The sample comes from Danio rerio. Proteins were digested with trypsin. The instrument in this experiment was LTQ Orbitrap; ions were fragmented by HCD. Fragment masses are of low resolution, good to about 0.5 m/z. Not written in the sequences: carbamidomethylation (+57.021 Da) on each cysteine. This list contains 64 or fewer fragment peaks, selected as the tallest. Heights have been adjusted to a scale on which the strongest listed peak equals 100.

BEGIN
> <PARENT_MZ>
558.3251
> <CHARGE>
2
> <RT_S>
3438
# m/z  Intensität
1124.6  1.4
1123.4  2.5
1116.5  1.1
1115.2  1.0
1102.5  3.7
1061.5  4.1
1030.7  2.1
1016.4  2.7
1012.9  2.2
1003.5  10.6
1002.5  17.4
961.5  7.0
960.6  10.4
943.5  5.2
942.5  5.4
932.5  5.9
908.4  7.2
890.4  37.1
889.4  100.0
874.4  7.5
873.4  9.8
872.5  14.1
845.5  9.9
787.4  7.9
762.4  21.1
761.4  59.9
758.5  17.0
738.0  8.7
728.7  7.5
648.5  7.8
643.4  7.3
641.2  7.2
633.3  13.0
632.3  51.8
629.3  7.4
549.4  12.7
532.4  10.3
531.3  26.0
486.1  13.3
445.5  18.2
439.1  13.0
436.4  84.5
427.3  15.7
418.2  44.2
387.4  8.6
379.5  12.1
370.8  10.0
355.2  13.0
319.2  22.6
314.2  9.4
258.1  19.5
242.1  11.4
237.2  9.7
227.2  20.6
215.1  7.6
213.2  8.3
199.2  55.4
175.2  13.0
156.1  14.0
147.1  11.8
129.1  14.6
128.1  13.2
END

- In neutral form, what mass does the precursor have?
  The calculation (m/z − 1.00728) × 2 returns 1114.636 Da.

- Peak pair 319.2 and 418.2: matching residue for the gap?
  Gap 99.0: valine (V), residue mass 99.1.

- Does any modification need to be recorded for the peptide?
  No modification to report.

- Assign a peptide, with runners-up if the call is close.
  {"LLQETLVSGR": "confident"}

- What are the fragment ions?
  y1 (175.2), a2 (199.2), y2-17 (215.1), b2 (227.2), y3 (319.2), b3 (355.2), y4 (418.2), y8-18(2+) (436.4), y8(2+) (445.5), y5 (531.3), y5 M+1 (532.4), precursor-18(2+) (549.4), y6 (632.3), y6 M+1 (633.3), y7 (761.4), y7 M+1 (762.4), y8-17 (872.5), y8-17 M+1 (873.4), y8 (889.4), y8 M+1 (890.4), y9 (1002.5), y9 M+1 (1003.5)